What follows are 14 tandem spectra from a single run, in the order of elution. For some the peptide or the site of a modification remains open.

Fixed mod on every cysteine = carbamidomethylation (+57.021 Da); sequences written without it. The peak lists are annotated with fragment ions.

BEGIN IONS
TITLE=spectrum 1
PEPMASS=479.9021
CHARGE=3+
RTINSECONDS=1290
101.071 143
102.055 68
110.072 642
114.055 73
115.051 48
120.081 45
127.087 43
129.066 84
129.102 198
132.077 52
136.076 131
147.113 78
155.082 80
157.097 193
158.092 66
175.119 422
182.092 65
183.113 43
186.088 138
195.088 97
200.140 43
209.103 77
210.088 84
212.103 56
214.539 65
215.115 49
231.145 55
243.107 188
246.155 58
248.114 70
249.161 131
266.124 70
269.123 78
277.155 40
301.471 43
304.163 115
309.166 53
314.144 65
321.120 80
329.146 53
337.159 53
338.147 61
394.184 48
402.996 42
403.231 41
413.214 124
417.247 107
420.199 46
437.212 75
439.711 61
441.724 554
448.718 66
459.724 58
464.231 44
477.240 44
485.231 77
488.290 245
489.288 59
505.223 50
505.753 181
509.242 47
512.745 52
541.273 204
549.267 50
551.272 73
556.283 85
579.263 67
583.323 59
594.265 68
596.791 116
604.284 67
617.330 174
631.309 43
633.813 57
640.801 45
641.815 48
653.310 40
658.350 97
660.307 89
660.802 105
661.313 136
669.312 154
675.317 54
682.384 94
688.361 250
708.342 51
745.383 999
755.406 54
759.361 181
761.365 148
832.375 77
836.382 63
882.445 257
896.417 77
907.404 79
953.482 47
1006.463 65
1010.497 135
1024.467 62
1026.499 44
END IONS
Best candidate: no peptide assigned

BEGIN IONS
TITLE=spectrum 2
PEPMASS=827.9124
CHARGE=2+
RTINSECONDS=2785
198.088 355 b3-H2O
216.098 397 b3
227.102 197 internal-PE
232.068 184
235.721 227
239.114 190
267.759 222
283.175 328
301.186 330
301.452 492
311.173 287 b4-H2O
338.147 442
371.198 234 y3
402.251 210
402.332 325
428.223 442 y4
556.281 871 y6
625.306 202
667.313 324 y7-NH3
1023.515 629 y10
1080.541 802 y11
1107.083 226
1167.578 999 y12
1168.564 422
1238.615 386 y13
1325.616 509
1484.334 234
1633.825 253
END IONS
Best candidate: AGSISASGPELQGAGHSK isolated at M+1
Probability correct: 90%
Elemental formula: C68H112N22O26; Calculated monoisotopic mass: 1652.8118 Da; Backbone bonds with an ion: 8 of 17; Residues the ladder does not order: A1-S3, I4-S5, P9-Q12, G13-A14, H16-K18

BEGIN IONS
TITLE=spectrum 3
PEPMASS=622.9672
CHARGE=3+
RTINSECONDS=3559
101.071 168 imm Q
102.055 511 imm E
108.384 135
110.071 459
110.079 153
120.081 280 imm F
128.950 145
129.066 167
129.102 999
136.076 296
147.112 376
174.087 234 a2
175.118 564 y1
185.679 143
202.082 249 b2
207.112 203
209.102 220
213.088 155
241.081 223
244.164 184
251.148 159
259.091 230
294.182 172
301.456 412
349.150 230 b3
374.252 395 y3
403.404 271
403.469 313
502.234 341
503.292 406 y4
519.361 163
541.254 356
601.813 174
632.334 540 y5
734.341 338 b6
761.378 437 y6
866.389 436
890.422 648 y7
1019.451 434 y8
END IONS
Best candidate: NSFKEQLEEEEEAKR isolated at M+1
Probability correct: 99%
Elemental formula: C78H124N22O31; Calculated monoisotopic mass: 1864.8803 Da; Backbone bonds with an ion: 10 of 14; Residues the ladder does not order: N1-S2, K4-Q6, A13-K14

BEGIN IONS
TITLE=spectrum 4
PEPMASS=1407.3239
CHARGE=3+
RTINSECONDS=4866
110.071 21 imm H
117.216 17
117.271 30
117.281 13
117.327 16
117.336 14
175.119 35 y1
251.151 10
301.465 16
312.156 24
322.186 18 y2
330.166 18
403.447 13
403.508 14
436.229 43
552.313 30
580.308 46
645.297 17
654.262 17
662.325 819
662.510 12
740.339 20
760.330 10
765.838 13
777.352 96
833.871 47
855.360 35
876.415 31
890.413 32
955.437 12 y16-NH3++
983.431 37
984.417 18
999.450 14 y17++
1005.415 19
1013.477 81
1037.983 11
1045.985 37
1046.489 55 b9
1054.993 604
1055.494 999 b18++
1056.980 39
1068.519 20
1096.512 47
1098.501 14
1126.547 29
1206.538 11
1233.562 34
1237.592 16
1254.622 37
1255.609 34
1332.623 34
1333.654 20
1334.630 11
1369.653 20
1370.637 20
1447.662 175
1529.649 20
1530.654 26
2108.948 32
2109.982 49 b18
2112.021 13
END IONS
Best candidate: YNDISPLENHHCAVAFQILAQPDCNIFAN[+0.9840]VSRDSFR
Probability correct: 20%
Other candidates: YNDISPLENHHCAVAFQILAQPDCN[+0.9840]IFANVSRDSFR (20%); IKPLQSPAEFSVYCDM[+15.9949]SDGGGWTVIQRRSDGSENFNR (15%)

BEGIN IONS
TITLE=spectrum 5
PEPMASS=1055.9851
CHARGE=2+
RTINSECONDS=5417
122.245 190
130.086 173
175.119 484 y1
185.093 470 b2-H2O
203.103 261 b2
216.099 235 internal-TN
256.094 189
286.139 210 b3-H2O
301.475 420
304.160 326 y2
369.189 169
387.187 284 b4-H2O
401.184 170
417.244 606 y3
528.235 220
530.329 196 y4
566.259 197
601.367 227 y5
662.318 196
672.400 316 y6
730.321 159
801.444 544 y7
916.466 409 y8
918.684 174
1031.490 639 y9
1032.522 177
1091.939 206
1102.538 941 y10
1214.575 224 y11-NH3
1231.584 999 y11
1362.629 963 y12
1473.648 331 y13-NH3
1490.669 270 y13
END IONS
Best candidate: TTTTNTQMEADDEAALLER isolated at M+1
Probability correct: 98%
Elemental formula: C84H140N24O37S; Calculated monoisotopic mass: 2108.9532 Da; Backbone bonds with an ion: 14 of 18; Residues the ladder does not order: T3-T6

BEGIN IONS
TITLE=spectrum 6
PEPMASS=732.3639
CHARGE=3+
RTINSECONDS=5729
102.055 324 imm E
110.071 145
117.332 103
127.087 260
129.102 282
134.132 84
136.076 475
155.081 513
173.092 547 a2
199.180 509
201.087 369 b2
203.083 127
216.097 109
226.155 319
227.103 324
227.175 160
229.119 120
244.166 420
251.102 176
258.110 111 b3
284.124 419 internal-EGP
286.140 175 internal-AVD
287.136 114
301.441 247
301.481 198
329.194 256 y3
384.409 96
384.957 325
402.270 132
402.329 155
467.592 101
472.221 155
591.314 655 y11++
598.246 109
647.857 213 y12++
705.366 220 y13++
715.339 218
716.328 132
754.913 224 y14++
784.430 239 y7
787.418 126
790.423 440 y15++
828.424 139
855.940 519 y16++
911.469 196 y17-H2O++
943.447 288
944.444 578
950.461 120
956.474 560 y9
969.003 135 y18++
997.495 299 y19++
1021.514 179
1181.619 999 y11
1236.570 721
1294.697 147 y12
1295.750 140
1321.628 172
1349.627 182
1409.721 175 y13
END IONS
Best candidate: AEGPEMAVDLPKGDVNIEGPR isolated at M+1
Probability correct: 99%
Elemental formula: C93H152N26O33S; Calculated monoisotopic mass: 2193.0736 Da; Backbone bonds with an ion: 11 of 20; Residues the ladder does not order: A1-E2, P4-E5, P11-K12, G13-D14, V15-E18, G19-R21

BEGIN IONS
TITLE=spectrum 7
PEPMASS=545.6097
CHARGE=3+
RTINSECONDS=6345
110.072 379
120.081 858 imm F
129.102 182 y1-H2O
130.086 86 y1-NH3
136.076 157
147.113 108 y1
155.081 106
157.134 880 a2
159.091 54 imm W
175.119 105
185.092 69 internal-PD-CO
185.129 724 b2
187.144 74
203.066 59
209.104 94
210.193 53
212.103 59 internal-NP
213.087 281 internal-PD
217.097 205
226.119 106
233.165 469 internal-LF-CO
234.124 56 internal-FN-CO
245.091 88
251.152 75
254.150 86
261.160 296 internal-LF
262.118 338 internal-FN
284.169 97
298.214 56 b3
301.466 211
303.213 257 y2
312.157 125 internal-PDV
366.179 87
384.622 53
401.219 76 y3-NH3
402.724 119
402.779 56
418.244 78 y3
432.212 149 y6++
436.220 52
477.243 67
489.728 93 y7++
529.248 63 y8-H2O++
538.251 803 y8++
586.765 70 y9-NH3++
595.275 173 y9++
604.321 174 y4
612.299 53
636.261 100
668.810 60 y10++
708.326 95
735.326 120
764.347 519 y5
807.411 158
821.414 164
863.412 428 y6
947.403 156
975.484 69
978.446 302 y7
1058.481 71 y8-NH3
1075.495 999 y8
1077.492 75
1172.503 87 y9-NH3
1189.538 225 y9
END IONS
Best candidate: LALFNPDVCWDRK isolated at M+1
Probability correct: 99%
Elemental formula: C74H112N20O20S; Calculated monoisotopic mass: 1632.8082 Da; Backbone bonds with an ion: 11 of 12; Residues the ladder does not order: L1-A2

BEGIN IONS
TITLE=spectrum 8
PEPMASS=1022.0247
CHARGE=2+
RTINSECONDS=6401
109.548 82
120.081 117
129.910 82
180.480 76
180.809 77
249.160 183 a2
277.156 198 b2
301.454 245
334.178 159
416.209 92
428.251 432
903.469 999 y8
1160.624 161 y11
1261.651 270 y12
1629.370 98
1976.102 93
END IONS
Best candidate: LYVQNYTSAVPGTCLTVR isolated at M+1
Probability correct: 60%

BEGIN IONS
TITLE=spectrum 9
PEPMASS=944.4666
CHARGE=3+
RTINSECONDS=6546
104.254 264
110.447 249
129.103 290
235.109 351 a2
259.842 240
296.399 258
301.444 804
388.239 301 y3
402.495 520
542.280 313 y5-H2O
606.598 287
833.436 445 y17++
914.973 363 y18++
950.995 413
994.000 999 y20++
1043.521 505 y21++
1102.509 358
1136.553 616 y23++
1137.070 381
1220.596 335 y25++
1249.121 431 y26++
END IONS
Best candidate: DFAGPAGEVSAYGPGVVSPAVVQDGDGRR isolated at M+1
Probability correct: 90%
Elemental formula: C122H188N36O42; Calculated monoisotopic mass: 2829.3682 Da; Backbone bonds with an ion: 8 of 28; Residues the ladder does not order: D1-A3, P5-A6, G7-E8, S10-A11, G13-D26, G27-R29

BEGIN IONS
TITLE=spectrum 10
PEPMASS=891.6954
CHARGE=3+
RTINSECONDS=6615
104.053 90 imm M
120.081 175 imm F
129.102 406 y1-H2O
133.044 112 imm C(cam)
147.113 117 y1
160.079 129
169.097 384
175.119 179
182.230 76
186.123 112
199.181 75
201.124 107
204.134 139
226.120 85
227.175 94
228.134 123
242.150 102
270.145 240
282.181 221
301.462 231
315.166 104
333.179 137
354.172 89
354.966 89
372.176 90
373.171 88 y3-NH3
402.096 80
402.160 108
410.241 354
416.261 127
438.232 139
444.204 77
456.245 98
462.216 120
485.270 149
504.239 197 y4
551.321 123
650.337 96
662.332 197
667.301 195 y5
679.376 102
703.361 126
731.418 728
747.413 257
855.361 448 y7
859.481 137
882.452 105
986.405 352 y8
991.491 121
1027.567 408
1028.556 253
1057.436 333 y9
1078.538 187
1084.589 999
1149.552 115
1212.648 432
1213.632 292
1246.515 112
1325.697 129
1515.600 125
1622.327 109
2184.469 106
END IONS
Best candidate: MTYMVHDFTDCGGVAMGMYNQDK isolated at M+2
Probability correct: 90%
Elemental formula: C112H167N29O37S5; Calculated monoisotopic mass: 2670.0681 Da; Backbone bonds with an ion: 6 of 22; Residues the ladder does not order: M1-V14, G17-M18, N20-D22

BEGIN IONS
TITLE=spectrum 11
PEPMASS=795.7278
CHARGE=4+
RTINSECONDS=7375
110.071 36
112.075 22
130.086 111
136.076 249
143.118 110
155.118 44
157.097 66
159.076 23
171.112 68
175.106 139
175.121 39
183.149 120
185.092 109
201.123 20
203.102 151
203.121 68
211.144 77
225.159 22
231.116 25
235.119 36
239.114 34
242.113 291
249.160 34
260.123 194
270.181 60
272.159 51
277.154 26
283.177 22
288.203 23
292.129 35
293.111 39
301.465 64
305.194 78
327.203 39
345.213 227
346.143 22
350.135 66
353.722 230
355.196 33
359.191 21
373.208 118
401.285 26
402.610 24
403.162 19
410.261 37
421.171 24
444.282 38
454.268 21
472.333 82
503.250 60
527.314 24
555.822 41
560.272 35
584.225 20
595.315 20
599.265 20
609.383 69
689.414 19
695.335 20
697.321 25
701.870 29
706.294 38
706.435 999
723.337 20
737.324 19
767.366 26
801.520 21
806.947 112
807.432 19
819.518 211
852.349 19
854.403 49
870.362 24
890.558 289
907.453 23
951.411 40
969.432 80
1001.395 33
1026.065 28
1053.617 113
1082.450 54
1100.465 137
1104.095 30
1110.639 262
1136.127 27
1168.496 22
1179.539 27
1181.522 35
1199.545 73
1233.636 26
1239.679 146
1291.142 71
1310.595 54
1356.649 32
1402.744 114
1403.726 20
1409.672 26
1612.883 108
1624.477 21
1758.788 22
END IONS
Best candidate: unassigned

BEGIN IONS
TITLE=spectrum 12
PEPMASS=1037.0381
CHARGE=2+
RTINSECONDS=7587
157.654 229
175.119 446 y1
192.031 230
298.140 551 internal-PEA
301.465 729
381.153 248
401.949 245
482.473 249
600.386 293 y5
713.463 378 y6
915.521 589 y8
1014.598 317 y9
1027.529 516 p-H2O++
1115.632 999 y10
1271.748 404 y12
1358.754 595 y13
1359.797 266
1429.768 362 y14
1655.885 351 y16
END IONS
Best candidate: QSGGSPEASGVTVSDIQALIR isolated at M+1
Probability correct: 90%
Elemental formula: C86H146N26O33; Calculated monoisotopic mass: 2071.0546 Da; Backbone bonds with an ion: 10 of 20; Source protein: 26S proteasome non-ATPase regulatory subunit 9 (PSMD9, A0A8D0VEC5); Residues: 8-28; Residues the ladder does not order: Q1-S5, P6-E7, G10-V11, S14-D15, Q17-I20

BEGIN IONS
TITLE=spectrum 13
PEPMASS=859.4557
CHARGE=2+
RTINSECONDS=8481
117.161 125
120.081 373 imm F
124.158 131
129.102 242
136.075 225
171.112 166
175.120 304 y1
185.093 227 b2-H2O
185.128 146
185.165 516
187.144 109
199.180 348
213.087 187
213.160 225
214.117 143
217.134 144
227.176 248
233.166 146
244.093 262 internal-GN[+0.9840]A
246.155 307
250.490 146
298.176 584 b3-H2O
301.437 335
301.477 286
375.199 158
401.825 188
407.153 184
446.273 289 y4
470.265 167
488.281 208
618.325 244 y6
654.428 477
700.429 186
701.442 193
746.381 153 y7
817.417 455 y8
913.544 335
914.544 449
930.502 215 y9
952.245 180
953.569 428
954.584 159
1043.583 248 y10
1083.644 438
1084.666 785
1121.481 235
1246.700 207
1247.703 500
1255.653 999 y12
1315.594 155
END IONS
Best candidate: TTLFPDLLAQGN[+0.9840]ASLR
Probability correct: 98%
Elemental formula: C76H124N20O25; Calculated monoisotopic mass: 1716.9046 Da; Backbone bonds with an ion: 8 of 15; Residues the ladder does not order: T1-F4, P5-D6, G11-N12, A13-L15

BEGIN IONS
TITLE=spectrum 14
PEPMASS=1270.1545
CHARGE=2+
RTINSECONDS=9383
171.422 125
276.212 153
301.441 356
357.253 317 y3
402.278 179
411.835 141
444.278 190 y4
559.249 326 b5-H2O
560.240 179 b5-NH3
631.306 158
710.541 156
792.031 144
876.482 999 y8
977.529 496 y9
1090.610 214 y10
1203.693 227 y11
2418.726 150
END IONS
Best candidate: ESVNFLGSQQNMLLTPTSFSPLK isolated at M+1
Probability correct: 85%
Elemental formula: C113H180N28O36S; Calculated monoisotopic mass: 2537.2836 Da; Backbone bonds with an ion: 6 of 22; Residues the ladder does not order: E1-M12, P16-F19, P21-K23

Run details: Sample organism: Sus scrofa domesticus. The digesting enzyme was trypsin. The measurements used Q Exactive HF as the mass spectrometer and HCD for fragmentation.